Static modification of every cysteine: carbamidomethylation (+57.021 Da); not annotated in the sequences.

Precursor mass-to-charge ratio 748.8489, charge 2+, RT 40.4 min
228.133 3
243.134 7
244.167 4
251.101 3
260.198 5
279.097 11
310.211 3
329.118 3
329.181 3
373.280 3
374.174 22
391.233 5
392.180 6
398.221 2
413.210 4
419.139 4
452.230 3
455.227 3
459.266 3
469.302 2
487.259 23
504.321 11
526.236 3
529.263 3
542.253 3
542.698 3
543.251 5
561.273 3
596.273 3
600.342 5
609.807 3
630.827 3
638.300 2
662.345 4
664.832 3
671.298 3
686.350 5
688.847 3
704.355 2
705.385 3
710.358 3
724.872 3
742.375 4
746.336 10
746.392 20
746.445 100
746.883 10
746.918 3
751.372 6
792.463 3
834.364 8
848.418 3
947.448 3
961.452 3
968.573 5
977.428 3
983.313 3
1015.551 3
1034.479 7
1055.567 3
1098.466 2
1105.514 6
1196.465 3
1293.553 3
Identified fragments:
413.210: y3+
542.253: y4+
671.298: y5+
834.364: y6+
947.448: y7+
1034.479: y8+
1105.514: y9+
609.807: y10++
279.097: b2+
392.180: b3+
374.174: b3-H2O+
251.101: a2+
Leading candidate: DYLASIYEEHEK [99%]
Chemical formula: C67H97N15O24 | Theoretical neutral mass: 1495.6831 Da | Precursor error: +0.1 ppm | Matched intensity: 19% | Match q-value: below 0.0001 | Order not fixed by the main ion series: D1-Y2, H10-K12

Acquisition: Sample source (organism): Arabidopsis thaliana. Conditions of this sample: extract: IgG bead affinity purification, in-gel tryptic digest. The protease here was trypsin. The mass spectrometer used for acquisition was maXis.